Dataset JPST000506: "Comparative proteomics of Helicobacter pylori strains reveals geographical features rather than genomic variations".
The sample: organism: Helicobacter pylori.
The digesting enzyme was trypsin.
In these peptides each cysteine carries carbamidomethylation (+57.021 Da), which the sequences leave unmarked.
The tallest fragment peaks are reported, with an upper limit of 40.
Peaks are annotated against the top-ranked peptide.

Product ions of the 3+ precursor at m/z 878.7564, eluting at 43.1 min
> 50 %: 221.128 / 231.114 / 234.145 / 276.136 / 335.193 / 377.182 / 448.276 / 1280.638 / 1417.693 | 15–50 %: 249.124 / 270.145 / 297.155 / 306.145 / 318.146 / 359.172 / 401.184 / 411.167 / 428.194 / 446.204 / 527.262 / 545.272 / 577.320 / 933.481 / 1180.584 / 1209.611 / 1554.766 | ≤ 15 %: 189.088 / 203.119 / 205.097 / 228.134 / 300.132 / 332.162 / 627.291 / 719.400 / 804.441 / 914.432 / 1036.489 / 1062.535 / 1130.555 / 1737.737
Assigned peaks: 234.145 -> y2 +SK; 335.193 -> y3 +T; 448.276 -> y4 +L; 577.320 -> y5 +E; 804.441 -> y7 +NL; 933.481 -> y8 +E; 1062.535 -> y9 +E; 1209.611 -> y10 +F; 1280.638 -> y11 +A; 1417.693 -> y12 +H; 1554.766 -> y13 +H; 914.432 -> y16++ +DAS; 1036.489 -> y18++ +MI; 276.136 -> b3 +AGF; 377.182 -> b4 +T; 359.172 -> b4-H2O; 446.204 -> b5-H2O; 545.272 -> b6-H2O; 189.088 -> internal TS; 205.097 -> internal GF; 221.128 -> internal FT-CO; 228.134 -> internal NL; 231.114 -> internal FT-H2O; 249.124 -> internal FT; 306.145 -> internal GFT; 318.146 -> internal SVM
Top candidate: AGFTSVMIDASHHAFEENLELTSK (confidence 0.99)
Chemical formula: C115H176N30O39S; Calculated monoisotopic mass: 2633.2432 Da; Error: +1.6 ppm; Cleavages seen: 15 of 23; Protein: Fructose-bisphosphate aldolase (fba, P56109); Position in protein: 96-119; Protein's organism: Helicobacter pylori; Order taken from the database: A1-F3, S5-V6, M7-I8, D9-S11, N18-L19, S23-K24